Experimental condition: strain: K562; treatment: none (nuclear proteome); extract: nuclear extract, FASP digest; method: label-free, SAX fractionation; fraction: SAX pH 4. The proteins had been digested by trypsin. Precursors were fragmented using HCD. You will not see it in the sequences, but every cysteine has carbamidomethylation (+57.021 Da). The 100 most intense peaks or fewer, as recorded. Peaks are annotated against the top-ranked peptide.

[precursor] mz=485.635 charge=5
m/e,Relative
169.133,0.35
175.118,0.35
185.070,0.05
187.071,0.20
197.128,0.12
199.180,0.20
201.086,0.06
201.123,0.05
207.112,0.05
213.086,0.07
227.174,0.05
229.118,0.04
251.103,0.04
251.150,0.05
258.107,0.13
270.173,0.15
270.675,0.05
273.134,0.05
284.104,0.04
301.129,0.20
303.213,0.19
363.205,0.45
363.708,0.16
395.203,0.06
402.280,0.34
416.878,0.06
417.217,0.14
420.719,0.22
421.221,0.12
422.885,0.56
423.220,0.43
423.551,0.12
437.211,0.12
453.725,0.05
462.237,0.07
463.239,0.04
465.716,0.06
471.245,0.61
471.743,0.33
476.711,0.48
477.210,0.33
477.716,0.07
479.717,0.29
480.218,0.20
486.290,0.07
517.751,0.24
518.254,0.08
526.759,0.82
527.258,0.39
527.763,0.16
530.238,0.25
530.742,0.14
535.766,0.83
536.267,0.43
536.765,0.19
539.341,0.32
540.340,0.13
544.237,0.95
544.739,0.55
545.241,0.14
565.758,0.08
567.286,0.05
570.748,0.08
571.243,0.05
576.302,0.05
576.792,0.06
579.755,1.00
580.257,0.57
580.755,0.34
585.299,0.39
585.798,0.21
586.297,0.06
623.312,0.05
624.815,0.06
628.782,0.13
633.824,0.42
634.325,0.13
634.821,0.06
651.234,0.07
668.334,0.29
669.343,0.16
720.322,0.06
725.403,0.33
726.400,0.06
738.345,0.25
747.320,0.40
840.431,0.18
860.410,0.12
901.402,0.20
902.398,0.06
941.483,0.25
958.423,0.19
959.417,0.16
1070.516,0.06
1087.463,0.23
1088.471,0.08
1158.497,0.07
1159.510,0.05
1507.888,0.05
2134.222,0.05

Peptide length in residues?
Length: 21 residues.

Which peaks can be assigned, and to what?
[(579.755, "b_10++"), (544.237, "b_9++"), (535.766, "y_9++"), (526.759, "y_9-H2O++"), (471.245, "y_8++"), (580.257, "b_10++ M+1"), (422.885, "y_11+++"), (544.739, "b_9++ M+1"), (363.205, "y_6++"), (423.220, "y_11+++ M+1"), (536.267, "y_9++ M+1"), (633.824, "y_11++"), (585.299, "y_10++"), (527.258, "y_9-H2O++ M+1"), (169.133, "int PV-CO"), (175.118, "y_1"), (402.280, "y_3"), (580.755, "b_10++ M+2"), (725.403, "y_6"), (471.743, "y_8++ M+1"), (539.341, "y_4"), (479.717, "b_8++"), (941.483, "y_8"), (738.345, "b_6"), (1087.463, "b_9"), (420.719, "y_7++"), (585.798, "y_10++ M+1"), (480.218, "b_8++ M+1"), (901.402, "b_7"), (187.071, "int GE"), (536.765, "y_9++ M+2"), (958.423, "b_8"), (303.213, "y_2"), (840.431, "y_7"), (527.763, "y_9-H2O++ M+2"), (363.708, "y_6++ M+1"), (270.173, "y_4++"), (545.241, "b_9++ M+2"), (540.340, "y_4 M+1"), (634.325, "y_11++ M+1"), (258.107, "int GEA"), (423.551, "y_11+++ M+2"), (421.221, "y_7++ M+1"), (197.128, "int PV"), (570.748, "b_10-H2O++"), (1088.471, "b_9 M+1"), (462.237, "y_8-H2O++"), (1158.497, "b_10"), (902.398, "b_7 M+1"), (720.322, "b_6-H2O"), (1070.516, "y_9"), (201.086, "int EA"), (586.297, "y_10++ M+2"), (726.400, "y_6 M+1"), (624.815, "y_11-H2O++"), (395.203, "b_3"), (634.821, "y_11++ M+2"), (201.123, "int LD-CO"), (1159.510, "b_10 M+1"), (270.675, "y_4++ M+1"), (251.150, "int HL"), (623.312, "b_5"), (229.118, "int LD")]

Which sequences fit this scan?
- KEHLDDYGEAPVETDGEHVKR (confidence 99%)

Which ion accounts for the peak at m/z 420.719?
Identity of m/z 420.719: y_7++ - the last 7 residues (DGEHVKR), charge 2+.